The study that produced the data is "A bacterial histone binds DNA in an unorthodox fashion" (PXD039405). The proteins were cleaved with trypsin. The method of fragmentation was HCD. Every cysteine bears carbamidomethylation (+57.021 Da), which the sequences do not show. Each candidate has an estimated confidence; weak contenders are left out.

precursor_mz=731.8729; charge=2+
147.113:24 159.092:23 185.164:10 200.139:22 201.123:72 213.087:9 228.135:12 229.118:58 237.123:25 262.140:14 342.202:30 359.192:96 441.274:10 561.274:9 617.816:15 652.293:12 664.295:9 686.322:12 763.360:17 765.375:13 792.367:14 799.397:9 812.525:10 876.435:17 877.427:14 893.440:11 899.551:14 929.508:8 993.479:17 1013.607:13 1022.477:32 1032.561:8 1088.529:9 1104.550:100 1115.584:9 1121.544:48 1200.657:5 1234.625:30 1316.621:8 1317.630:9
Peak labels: none
Best hit: unknown
Neutral mass: 1461.731 Da